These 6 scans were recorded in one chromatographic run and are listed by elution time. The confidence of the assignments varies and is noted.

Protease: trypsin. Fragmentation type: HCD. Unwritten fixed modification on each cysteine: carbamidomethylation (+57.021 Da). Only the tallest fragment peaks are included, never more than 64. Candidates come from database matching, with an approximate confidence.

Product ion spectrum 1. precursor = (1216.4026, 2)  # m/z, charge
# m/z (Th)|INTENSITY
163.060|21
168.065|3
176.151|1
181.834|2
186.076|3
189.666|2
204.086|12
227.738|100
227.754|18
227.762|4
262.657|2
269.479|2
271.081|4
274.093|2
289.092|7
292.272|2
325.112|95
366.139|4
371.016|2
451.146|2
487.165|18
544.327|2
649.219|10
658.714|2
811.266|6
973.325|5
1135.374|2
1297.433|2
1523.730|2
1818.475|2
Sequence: no peptide assigned
Observed mass: 2430.791 Da

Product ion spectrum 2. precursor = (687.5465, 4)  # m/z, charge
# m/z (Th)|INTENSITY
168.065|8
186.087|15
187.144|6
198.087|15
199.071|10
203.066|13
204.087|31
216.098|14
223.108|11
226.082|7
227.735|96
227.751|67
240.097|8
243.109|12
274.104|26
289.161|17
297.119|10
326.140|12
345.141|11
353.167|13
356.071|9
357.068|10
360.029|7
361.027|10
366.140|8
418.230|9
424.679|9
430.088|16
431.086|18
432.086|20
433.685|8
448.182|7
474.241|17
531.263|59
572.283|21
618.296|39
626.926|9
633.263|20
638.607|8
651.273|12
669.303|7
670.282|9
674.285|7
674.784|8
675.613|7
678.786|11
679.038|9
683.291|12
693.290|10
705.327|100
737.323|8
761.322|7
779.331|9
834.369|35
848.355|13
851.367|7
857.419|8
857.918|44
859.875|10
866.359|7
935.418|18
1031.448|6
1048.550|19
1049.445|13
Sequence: QSSYGQQSYNNQGQQNTESSGGQGGR - 0.99
Modified residues: none; Elemental formula: C107H163N39O47; Observed mass: 2746.157 Da
Ions assigned: y8 at 705.327, y6 at 531.263, y7 at 618.296, y9 at 834.369, b6-H2O at 633.263, y10 at 935.418, y3 at 289.161, y5 at 474.241, b2-H2O at 198.087, int(GQ) at 186.087, b2 at 216.098, y8²⁺ at 353.167, b8-H2O at 848.355, int(NQ) at 243.109, parent-NH3⁴⁺ at 683.291, b6 at 651.273, int(NTE) at 345.141, y17²⁺ at 859.875, b2-NH3 at 199.071, b7 at 779.331, y15-NH3²⁺ at 737.323, y17-NH3²⁺ at 851.367, b7-H2O at 761.322, b4-H2O at 448.182, b8 at 866.359, y11-H2O at 1031.448

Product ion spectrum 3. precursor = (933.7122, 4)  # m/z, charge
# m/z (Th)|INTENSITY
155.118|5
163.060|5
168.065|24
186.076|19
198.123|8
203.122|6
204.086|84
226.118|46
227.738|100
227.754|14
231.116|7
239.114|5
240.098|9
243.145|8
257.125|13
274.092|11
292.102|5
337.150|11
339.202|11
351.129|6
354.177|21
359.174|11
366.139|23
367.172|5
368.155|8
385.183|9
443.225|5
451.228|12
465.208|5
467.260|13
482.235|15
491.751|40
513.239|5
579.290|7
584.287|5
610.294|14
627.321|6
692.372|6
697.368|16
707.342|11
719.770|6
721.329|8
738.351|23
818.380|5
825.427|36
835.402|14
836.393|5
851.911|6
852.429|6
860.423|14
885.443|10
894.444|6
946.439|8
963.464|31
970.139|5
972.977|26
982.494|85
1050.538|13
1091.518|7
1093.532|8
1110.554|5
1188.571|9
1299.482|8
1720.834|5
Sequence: VMQPQLQPQPQQQQQPQPQQQQQPPQQEQQK - 0.90
Modified residues: none; Elemental formula: C157H251N51O53S; Observed mass: 3730.820 Da
Ions assigned: y8 at 982.494, y8²⁺ at 491.751, b7 at 825.427, y16²⁺ at 972.977, int(PQQQQQ) at 738.351, int(QPQ) at 354.177, b6 at 697.368, int(QPQQ) at 482.235, y14²⁺ at 860.423, int(PQQQQ) at 610.294, int(QPQL) at 467.260, b9 at 1050.538, int(QPQP) at 451.228, int(PQPQQQ) at 707.342, int(PQL) at 339.202, b3 at 359.174, y7 at 885.443, int(QQQ) at 385.183, y9-NH3 at 1093.532, int(PQPQQ) at 579.290, b2 at 231.116, a2 at 203.122, int(PQLQPQ) at 692.372, y14-NH3²⁺ at 851.911, y7²⁺ at 443.225, b5 at 584.287, int(QQQQ) at 513.239, y9 at 1110.554

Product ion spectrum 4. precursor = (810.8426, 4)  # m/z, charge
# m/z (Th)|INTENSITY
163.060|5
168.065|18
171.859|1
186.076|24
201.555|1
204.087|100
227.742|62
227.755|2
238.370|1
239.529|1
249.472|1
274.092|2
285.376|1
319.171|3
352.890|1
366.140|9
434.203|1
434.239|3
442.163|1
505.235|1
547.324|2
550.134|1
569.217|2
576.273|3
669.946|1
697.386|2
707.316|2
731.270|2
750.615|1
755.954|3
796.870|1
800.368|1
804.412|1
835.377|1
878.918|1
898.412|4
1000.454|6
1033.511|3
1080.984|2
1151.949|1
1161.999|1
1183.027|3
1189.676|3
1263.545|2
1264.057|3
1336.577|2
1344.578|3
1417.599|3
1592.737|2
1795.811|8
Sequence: unknown
Observed mass: 3239.341 Da

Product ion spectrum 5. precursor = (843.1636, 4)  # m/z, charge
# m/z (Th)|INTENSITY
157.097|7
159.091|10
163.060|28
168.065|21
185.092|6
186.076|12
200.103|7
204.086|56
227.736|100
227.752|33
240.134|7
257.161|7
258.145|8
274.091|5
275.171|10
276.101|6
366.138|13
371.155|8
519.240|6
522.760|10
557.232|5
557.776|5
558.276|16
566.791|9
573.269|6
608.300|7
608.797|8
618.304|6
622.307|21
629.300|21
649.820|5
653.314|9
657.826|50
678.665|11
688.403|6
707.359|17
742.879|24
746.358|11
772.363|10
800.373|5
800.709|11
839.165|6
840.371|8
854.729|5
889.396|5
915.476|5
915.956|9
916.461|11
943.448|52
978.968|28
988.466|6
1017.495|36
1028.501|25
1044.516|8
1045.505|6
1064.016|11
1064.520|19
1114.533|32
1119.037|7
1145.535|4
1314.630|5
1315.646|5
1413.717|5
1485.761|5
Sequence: VGSSMRPSLEAQAVAPSGEWSKPPSGSAVEDQK - 0.90
Modified residues: none; Elemental formula: C143H229N41O51S; Observed mass: 3368.625 Da
Ions assigned: y18²⁺ at 943.448, b13²⁺ at 657.826, y10 at 1017.495, y11 at 1114.533, y19²⁺ at 978.968, y20²⁺ at 1028.501, b15²⁺ at 742.879, b12²⁺ at 622.307, y18³⁺ at 629.300, b21²⁺ at 1064.520, b14²⁺ at 707.359, b11²⁺ at 558.276, y21²⁺ at 1064.016, immonium W at 159.091, b10²⁺ at 522.760, y2 at 275.171, int(PSGE) at 371.155, y2-NH3 at 258.145, b10 at 1044.516, b2 at 157.097, y22-H2O²⁺ at 1119.037, y2-H2O at 257.161, int(AQ) at 200.103, y4 at 519.240, int(PS) at 185.092, b6 at 618.304, b14 at 1413.717, b9 at 915.476, int(PSGEW) at 557.232, y11²⁺ at 557.776, b13 at 1314.630

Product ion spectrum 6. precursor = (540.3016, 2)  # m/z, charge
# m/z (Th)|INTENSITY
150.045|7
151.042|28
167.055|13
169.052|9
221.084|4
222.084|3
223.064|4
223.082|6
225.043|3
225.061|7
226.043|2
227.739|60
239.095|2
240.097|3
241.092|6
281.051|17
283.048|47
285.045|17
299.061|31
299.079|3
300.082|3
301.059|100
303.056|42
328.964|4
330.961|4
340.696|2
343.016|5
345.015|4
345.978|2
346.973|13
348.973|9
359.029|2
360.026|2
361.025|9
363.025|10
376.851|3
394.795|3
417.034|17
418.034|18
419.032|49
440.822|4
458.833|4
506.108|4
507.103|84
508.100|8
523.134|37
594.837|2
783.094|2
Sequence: no peptide assigned
Observed mass: 1078.589 Da